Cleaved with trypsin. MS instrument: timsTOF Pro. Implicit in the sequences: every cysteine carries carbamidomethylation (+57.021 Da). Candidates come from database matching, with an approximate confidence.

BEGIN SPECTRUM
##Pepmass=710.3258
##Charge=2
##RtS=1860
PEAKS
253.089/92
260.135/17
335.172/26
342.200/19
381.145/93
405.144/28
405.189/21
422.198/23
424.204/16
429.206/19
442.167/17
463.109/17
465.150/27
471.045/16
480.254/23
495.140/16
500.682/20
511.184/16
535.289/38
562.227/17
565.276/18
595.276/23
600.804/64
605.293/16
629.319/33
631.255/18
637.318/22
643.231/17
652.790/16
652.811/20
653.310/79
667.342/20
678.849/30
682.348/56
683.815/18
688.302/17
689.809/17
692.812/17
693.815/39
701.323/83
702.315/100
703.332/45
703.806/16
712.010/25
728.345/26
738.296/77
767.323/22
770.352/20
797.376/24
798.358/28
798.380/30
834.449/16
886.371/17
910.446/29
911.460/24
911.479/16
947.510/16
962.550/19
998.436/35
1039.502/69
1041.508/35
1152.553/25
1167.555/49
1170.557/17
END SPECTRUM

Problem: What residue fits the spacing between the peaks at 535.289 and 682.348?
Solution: The step is 147.059; phenylalanine (F) has residue mass 147.068 and matches it.

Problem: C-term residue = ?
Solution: K, lysine.

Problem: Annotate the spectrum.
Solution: {"335.172": "y(3)", "422.198": "y(4)", "535.289": "y(5)", "682.348": "y(6)", "797.376": "y(7)", "910.446": "y(8)", "1039.502": "y(9)", "1167.555": "y(10)", "652.811": "y(11)^2", "253.089": "b(2)", "381.145": "b(3)", "738.296": "b(6)", "998.436": "b(8)", "701.323": "precursor-18^2"}

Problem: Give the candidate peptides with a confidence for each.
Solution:
1) DHQELDFISGMK - 0.99

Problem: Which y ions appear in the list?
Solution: y3, y4, y5, y6, y7, y8, y9, y10 and y11.

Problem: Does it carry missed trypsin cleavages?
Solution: No, none.

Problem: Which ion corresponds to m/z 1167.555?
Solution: That's y(10) at m/z 1167.555, in other words the last 10 residues (QELDFISGMK), charge 1+.

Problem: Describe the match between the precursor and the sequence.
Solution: The error is -9.1 ppm relative to the theoretical m/z of 710.3323.